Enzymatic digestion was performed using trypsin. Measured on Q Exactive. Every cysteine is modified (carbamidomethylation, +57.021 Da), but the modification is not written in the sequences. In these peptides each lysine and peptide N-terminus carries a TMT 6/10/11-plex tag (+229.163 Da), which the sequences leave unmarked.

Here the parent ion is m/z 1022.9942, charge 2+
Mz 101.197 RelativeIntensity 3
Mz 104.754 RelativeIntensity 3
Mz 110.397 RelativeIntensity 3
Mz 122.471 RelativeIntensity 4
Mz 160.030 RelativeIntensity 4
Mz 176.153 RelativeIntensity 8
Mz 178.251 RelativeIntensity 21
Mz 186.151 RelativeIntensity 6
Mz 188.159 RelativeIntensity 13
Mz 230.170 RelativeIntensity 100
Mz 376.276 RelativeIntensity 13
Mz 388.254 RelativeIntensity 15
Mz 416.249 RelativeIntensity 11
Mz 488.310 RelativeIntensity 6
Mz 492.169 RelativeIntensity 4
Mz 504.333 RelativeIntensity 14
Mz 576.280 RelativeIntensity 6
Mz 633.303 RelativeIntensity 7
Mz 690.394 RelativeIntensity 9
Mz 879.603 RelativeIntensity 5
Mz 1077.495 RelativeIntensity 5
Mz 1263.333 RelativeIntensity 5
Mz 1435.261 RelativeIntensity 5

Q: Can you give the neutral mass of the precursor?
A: 2043.974 Da, obtained as 2 × (m/z − 1.00728).

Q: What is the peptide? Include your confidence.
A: WCGTTQNYDADQK
Probability correct: 0.99

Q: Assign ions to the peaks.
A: 376.276 (y1); 504.333 (y2); 690.394 (y4); 416.249 (b1); 576.280 (b2); 633.303 (b3); 1077.495 (b7); 388.254 (a1); 230.170 (intact tag)

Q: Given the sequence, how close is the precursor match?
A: Theoretical m/z 1022.9936; mass error +0.6 ppm.